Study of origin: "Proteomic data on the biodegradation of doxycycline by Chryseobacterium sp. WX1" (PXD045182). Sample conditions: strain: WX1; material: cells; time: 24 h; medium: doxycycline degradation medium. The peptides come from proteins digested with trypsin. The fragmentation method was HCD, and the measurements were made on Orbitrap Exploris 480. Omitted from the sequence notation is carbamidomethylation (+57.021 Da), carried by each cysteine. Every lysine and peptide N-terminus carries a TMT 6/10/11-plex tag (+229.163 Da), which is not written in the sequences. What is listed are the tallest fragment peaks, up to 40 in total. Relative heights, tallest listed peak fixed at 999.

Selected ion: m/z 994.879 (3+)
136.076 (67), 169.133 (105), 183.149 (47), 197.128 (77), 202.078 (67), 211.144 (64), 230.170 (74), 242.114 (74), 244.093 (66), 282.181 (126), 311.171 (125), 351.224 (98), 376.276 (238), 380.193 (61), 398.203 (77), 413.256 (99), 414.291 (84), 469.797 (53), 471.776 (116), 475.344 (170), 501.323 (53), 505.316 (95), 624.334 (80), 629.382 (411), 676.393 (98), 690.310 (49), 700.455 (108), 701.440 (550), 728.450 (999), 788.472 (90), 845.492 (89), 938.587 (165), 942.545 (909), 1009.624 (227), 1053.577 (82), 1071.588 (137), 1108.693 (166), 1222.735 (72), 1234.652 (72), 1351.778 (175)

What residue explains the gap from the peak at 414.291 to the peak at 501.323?
The spacing of 87.032 matches serine (S), whose residue mass is 87.032.

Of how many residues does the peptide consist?
Its length is 24 residues.

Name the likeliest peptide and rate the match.
AISQVPLAVNEPVNSYEPGSPEVK
Conf.: confident, 99%

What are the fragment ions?
376.28 [y1] | 475.34 [y2] | 701.44 [y4] | 351.22 [y4^2] | 788.47 [y5] | 845.49 [y6] | 942.55 [y7] | 471.78 [y7^2] | 1071.59 [y8] | 1234.65 [y9] | 414.29 [b2] | 501.32 [b3] | 629.38 [b4] | 728.45 [b5] | 938.59 [b7] | 1009.62 [b8] | 1108.69 [b9] | 1222.74 [b10] | 1351.78 [b11] | 1053.58 [y8-H2O] | 700.46 [a5] | 169.13 [int VP-CO] | 183.15 [int PL-CO] | 197.13 [int VP] | 211.14 [int PL] | 242.11 [int PGS] | 244.09 [int NE] | 282.18 [int PLA] | 311.17 [int PVN] | 398.20 [int PVNS] | 624.33 [int PLAVNE] | 690.31 [int PVNSYE] | 136.08 [imm(Y)] | 230.17 [tag ion]

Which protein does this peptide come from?
L-glutamate gamma-semialdehyde dehydrogenase (pruA, A0A1Z3W2Z1, Chryseobacterium indologenes), residues 4 to 27.

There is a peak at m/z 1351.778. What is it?
The peak at m/z 1351.778 comes from b11, that is, the first 11 residues (AISQVPLAVNE), charge 1+.

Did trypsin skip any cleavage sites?
No site was missed.